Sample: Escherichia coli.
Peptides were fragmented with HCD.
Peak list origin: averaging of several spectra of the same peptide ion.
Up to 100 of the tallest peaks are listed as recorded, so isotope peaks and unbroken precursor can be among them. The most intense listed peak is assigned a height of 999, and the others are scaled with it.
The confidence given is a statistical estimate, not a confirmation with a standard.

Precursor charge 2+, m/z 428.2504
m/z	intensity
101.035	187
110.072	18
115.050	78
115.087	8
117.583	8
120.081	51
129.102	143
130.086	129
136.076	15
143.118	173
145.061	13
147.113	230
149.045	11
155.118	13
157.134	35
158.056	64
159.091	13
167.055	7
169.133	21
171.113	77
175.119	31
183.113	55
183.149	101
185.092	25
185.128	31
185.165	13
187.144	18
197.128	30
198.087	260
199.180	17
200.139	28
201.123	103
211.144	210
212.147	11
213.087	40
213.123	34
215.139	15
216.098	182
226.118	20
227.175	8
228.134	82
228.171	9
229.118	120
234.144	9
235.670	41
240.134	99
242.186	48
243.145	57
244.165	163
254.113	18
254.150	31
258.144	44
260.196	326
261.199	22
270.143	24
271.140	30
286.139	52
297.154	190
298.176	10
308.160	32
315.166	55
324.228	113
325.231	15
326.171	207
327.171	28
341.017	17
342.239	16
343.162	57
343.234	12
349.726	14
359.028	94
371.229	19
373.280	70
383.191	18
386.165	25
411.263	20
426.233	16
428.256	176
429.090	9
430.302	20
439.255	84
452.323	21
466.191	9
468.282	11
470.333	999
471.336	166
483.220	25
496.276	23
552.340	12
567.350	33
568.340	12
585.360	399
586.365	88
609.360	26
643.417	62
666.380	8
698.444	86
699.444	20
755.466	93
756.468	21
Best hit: (+43.01)-GGLDPLLK [0.99]
Modified residues: carbamylation on the N-terminus
Bonds covered: 7 of 7
From protein: Glutaredoxin 3 (grxC, P0AC62)
Position in protein: 76-83
Order taken from the database: none
Interpreted peaks:
101.035,b1+
129.102,y1-H2O+
130.086,y1-NH3+
143.118,GL-CO internal
147.113,y1+
158.056,b2+
171.113,GL internal
183.149,PL-CO internal
185.092,DP-CO internal
199.180,LL-CO internal
201.123,LD-CO internal
211.144,PL internal
212.147,PL internal 13C
213.087,DP internal
227.175,LL internal
229.118,LD internal
235.670,y4++
242.186,y2-H2O+
243.145,a3+
260.196,y2+
261.199,y2+ 13C
271.140,b3+
286.139,GLD internal
324.228,PLL internal
325.231,PLL internal 13C
326.171,LDP internal
327.171,LDP internal 13C
349.726,y6++
373.280,y3+
383.191,GLDP internal
386.165,b4+
428.256,prec++
439.255,LDPL internal
452.323,y4-H2O+
470.333,y4+
471.336,y4+ 13C
483.220,b5+
567.350,y5-H2O+
585.360,y5+
586.365,y5+ 13C
698.444,y6+
699.444,y6+ 13C
755.466,y7+
756.468,y7+ 13C